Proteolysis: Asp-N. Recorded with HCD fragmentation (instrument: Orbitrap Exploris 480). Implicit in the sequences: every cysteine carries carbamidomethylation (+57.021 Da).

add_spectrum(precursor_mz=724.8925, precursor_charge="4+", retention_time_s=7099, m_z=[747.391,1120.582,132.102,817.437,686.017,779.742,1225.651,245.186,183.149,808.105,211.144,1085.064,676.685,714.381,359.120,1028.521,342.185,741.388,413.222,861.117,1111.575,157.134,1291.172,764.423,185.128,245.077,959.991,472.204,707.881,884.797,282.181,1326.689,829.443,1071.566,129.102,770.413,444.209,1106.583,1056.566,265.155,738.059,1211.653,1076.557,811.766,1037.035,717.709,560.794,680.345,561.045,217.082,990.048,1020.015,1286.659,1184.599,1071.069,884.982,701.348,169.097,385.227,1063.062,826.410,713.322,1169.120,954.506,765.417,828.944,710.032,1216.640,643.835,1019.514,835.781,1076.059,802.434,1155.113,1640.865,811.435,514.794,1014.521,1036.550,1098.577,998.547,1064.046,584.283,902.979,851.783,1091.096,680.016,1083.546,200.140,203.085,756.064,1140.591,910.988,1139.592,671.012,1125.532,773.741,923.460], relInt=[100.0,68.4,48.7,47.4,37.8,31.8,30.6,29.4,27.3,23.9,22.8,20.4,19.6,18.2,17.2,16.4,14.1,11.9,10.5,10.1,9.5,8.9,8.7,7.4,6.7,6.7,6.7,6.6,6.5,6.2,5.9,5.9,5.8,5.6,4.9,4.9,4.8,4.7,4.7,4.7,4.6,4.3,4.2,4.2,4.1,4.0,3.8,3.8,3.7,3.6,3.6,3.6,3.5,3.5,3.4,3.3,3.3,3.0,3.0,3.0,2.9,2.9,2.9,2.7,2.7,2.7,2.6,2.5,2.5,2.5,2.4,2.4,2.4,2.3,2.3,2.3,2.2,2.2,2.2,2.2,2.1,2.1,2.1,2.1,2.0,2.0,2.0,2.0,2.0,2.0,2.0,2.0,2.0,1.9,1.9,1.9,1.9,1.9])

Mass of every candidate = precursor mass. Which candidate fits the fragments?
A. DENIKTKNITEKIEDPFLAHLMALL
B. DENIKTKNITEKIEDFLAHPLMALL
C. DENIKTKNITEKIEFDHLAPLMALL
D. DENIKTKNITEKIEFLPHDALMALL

Chosen: C (DENIKTKNITEKIEFDHLAPLMALL).

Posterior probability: 0.99
Matched peaks:
132.102 y1
245.186 y2
245.077 b2
359.120 b3
472.204 b4
701.348 b6
829.443 b7
1056.566 b9
1286.659 b11
643.835 b11++
707.881 b12++
764.423 b13++
828.944 b14++
959.991 b16++
1028.521 b17++
686.017 b17+++
1085.064 b18++
1120.582 b19++
747.391 b19+++
779.742 b20+++
1225.651 b21++
817.437 b21+++
1291.172 b22++
861.117 b22+++
1326.689 b23++
884.797 b23+++
811.435 b7-H2O
1140.591 b10-NH3
1019.514 b17-H2O++
1020.015 b17-NH3++
1076.059 b18-H2O++
1076.557 b18-NH3++
1111.575 b19-H2O++
1216.640 b21-H2O++
217.082 a2
444.209 a4
157.134 internal LA-CO
169.097 internal AP
183.149 internal PL-CO
185.128 internal LA
203.085 internal MA
211.144 internal PL
282.181 internal LAP
342.185 internal PLM
413.222 internal APLM